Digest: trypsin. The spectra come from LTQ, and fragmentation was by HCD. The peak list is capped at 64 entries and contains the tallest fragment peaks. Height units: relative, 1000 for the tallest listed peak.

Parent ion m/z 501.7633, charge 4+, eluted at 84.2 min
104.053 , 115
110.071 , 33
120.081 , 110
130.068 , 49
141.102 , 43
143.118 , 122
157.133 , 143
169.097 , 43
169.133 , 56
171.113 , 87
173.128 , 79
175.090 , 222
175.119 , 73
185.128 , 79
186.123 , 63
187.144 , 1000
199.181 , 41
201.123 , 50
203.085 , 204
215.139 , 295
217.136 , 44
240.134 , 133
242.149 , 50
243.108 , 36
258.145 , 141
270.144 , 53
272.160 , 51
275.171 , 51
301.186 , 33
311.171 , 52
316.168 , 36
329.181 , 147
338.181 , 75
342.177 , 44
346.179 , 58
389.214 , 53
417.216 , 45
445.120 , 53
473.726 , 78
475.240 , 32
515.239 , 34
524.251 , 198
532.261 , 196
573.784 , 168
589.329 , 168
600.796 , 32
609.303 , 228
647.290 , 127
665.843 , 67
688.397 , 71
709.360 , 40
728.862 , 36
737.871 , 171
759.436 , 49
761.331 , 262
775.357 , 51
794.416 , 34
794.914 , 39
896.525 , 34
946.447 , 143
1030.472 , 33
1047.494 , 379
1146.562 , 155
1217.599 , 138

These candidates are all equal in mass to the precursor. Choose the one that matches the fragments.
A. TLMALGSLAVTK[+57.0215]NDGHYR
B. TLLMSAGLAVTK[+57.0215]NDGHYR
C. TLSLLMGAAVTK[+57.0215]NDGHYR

A: TLMALGSLAVTK[+57.0215]NDGHYR. Series b and y, matched ions: 21 for A, 16 for B and 15 for C.

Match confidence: 0.90
Assignments: 104.053 = imm M, 110.071 = imm H, 143.118 = LG-CO internal, 157.133 = AL-CO internal, 171.113 = LG internal, 173.128 = SL-CO internal, 175.090 = MA-CO internal, 175.119 = y1, 185.128 = AL internal, 187.144 = a2, 201.123 = SL internal, 203.085 = MA internal, 215.139 = b2, 240.134 = LGS-H2O internal, 242.149 = ALG internal, 258.145 = LGS internal, 272.160 = SLA internal, 316.168 = LMA internal, 329.181 = ALGS internal, 338.181 = y2, 346.179 = b3, 417.216 = b4, 473.726 = y7^2, 475.240 = y3, 515.239 = y4-NH3, 524.251 = y8^2, 532.261 = y4, 573.784 = y9^2, 600.796 = y10-NH3^2, 609.303 = y10^2, 647.290 = y5, 665.843 = y11^2, 709.360 = y12^2, 728.862 = y13-H2O^2, 737.871 = y13^2, 761.331 = y6, 794.416 = y14^2, 794.914 = y14^2 isotope, 946.447 = y7, 1030.472 = y8-NH3, 1047.494 = y8, 1146.562 = y9, 1217.599 = y10